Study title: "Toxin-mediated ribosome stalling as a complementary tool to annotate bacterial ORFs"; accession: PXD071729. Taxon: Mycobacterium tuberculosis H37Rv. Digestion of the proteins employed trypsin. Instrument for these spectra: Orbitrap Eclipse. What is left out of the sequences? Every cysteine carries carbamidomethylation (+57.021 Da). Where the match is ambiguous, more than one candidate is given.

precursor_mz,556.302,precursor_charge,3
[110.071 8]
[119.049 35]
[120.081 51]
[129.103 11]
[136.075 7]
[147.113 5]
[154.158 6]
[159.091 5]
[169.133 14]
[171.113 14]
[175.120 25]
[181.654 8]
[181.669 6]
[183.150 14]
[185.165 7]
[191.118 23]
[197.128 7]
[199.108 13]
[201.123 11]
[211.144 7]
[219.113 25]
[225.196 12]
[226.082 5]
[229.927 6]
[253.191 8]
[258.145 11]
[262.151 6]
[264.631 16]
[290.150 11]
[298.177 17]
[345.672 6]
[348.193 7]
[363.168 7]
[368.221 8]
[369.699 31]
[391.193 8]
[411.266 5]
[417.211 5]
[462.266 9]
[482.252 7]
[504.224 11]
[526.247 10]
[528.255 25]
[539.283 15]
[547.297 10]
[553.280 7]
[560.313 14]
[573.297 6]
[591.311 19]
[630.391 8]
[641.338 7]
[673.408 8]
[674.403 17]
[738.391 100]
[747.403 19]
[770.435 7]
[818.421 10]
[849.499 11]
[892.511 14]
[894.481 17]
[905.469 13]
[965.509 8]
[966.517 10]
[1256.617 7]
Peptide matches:
1. TPVIGSFAGVPLHSER, probability 99%
Formula: C75H119N21O22 | Matched intensity: 53% | Bond coverage: 8 of 15 | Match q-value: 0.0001 | Organism: Mycobacterium tuberculosis
Labelled peaks:
Imm-H	110.07
Imm-F	120.08
internal-PV-CO	169.13
a2+	171.11
y1+	175.12
internal-PL-CO	183.15
internal-FA-CO	191.12
internal-PV	197.13
b2+	199.11
internal-PL	211.14
internal-FA	219.11
internal-IGS	258.15
y4++	264.63
b3+	298.18
internal-GSFA	363.17
y6++	369.70
y3+	391.19
y4+	528.26
y11-H2O++	591.31
y5+	641.34
y6+	738.39
y8+	894.48